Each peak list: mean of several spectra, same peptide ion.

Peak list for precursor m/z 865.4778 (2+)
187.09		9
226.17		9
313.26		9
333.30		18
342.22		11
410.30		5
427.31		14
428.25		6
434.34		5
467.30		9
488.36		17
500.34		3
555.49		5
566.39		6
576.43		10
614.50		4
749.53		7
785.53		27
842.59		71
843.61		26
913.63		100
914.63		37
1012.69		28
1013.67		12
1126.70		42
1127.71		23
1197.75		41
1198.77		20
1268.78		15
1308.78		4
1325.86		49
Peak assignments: 333.30 is y3 +SVK | 785.53 is y7 | 842.59 is y8 +G | 913.63 is y9 +A | 1012.69 is y10 +V | 1126.70 is y11 +N | 1197.75 is y12 +A | 1325.86 is y14 +GA | 1308.78 is y14-NH3 | 434.34 is a5 | 576.43 is a7 | 1268.78 is y13 or b14 | 843.61 is y8 M+1 | 914.63 is y9 M+1 | 1013.67 is y10 M+1 | 1127.71 is y11 M+1 | 1198.77 is y12 M+1
Proposed sequence: SFGIGAANVAGPILESVK (0.99)
Modified residues: none
Molecular formula: C78H128N20O24
Calculated mass: 1728.9410 Da
Cleavages seen: 8 of 17
Residues the ladder does not order: S1-I4, G5-A6, P12-E15, S16-K18

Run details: The material is from Zea mays. Dissociation method: HCD. Fragments were measured at unit resolution, so match them within 0.5 m/z.